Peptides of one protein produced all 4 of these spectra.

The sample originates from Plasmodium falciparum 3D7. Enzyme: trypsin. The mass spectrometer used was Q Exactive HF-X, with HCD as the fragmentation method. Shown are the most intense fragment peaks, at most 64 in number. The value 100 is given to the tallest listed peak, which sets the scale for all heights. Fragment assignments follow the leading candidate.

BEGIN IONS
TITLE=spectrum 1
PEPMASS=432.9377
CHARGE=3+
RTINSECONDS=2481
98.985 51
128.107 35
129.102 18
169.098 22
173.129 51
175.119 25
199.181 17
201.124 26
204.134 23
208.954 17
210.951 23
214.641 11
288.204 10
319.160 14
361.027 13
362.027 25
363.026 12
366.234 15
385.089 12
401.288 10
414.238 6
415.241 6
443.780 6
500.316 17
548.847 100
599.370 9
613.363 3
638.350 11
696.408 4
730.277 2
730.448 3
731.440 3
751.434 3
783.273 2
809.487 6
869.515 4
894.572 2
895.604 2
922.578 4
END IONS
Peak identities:
m/z 175.119: y1+
m/z 288.204: y2+
m/z 401.288: y3+
m/z 730.448: y6+
m/z 443.780: y7++
m/z 500.316: y8++
m/z 548.847: y9++
m/z 366.234: y9+++
m/z 599.370: y10++
m/z 201.124: b2+
m/z 869.515: y7-NH3+
m/z 173.129: a2+
m/z 696.408: int. PIRTEV
ID: VTPIRTEVIIR, secure

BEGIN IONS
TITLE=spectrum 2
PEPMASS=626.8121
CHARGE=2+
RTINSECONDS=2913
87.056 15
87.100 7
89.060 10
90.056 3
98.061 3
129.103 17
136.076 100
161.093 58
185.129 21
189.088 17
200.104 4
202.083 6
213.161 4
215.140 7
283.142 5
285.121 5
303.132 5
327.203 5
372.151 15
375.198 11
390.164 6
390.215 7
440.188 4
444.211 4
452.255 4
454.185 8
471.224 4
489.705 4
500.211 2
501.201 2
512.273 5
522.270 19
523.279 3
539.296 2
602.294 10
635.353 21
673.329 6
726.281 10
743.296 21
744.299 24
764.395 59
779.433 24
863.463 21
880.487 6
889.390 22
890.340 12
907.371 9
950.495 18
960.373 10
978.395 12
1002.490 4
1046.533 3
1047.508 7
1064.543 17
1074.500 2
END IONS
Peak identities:
m/z 375.198: y3+
m/z 522.270: y4+
m/z 635.353: y5+
m/z 764.395: y6+
m/z 863.463: y7+
m/z 950.495: y8+
m/z 1064.543: y9+
m/z 189.088: b2+
m/z 303.132: b3+
m/z 390.164: b4+
m/z 1046.533: y9-H2O+
m/z 1047.508: y9-NH3+
m/z 285.121: b3-H2O+
m/z 372.151: b4-H2O+
m/z 471.224: b5-H2O+
m/z 161.093: a2+
m/z 202.083: int. NS
m/z 87.056: imm(N)
ID: STNSVELFAER, secure

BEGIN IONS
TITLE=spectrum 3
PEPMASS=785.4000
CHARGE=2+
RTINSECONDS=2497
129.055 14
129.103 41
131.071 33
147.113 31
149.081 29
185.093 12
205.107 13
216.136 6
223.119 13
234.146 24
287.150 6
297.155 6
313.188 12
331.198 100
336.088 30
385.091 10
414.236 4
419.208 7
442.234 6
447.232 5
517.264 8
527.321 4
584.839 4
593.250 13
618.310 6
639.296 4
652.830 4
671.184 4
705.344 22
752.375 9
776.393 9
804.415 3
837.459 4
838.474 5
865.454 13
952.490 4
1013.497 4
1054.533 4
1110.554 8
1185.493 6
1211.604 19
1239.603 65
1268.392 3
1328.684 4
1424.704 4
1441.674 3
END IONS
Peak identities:
m/z 147.113: y1+
m/z 234.146: y2+
m/z 331.198: y3+
m/z 517.264: y5+
m/z 618.310: y6+
m/z 705.344: y7+
m/z 419.208: b3+
m/z 639.296: b5+
m/z 752.375: b6+
m/z 865.454: b7+
m/z 952.490: b8+
m/z 1110.554: b10+
m/z 1239.603: b11+
m/z 129.103: y1-H2O+
m/z 216.136: y2-H2O+
m/z 313.188: y3-H2O+
m/z 442.234: y4-H2O+
m/z 287.150: b2-NH3+
m/z 837.459: a7+
m/z 1211.604: a11+
m/z 776.393: prec-H2O++
m/z 185.093: int. PS
ID: FRDGYLISTGEPSK, secure

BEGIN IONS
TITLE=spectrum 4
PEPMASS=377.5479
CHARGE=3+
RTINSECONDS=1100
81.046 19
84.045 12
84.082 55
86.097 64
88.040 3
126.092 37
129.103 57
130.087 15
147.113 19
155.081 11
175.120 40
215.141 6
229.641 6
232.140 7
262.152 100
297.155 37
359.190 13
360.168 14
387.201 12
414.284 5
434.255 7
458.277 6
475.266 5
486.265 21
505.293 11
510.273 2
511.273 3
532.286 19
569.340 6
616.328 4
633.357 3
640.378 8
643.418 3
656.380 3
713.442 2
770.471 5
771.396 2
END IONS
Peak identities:
m/z 175.120: y1+
m/z 232.140: y2+
m/z 475.266: y4+
m/z 532.286: y5+
m/z 387.201: b3+
m/z 486.265: b4+
m/z 656.380: b6+
m/z 771.396: b7+
m/z 458.277: a4+
m/z 84.045: imm(E-H2O)
m/z 84.082: imm(K-NH3)
m/z 86.097: imm(L/I)
m/z 88.040: imm(D)
ID: TREVLGDKGR, secure

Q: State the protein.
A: 40S ribosomal protein S3 (PF3D7_1465900, Q8IKH8).

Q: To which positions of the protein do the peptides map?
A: VTPIRTEVIIR (41-51), TREVLGDKGR (55-64), STNSVELFAER (81-91), FRDGYLISTGEPSK (153-166).

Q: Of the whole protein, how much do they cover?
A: That is 46 of 221 residues, so 21%.